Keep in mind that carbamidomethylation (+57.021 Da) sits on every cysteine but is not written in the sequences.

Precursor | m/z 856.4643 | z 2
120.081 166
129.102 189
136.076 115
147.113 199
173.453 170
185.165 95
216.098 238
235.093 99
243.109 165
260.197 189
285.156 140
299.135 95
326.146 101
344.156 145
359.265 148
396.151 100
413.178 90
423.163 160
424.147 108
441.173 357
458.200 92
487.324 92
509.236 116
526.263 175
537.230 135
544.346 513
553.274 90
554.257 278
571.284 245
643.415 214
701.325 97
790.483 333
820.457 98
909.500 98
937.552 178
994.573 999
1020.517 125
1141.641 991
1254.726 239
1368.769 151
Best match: AGNTNLFGFFVGQVLK (0.99)
Elemental formula: C81H122N20O21 | Explained intensity: 79% | Cleavages seen: 13 of 15 | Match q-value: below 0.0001 | Neutral mass: 1710.914 Da | Order not shown by the fragments: A1-N3
Identified fragments: immonium F (120.081) | y1-H2O (129.102) | y1 (147.113) | int NT (216.098) | b3 (243.109) | y2 (260.197) | int VGQ (285.156) | b4-H2O (326.146) | b4 (344.156) | y3 (359.265) | b5-NH3 (441.173) | b5 (458.200) | y4 (487.324) | y5 (544.346) | b6-H2O (553.274) | b6-NH3 (554.257) | b6 (571.284) | y6 (643.415) | b7-NH3 (701.325) | y7 (790.483) | y8 (937.552) | y9 (994.573) | y10 (1141.641) | y11 (1254.726) | y12 (1368.769)

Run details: Species listed for the study: Sulfurospirillum multivorans and Sulfurospirillum cavolei NBRC 109482. Experimental condition: material: cells; extract: crude extract, short SDS gel cleanup. Proteins were proteolysed with trypsin. MS/MS on Orbitrap Fusion, fragmentation by HCD.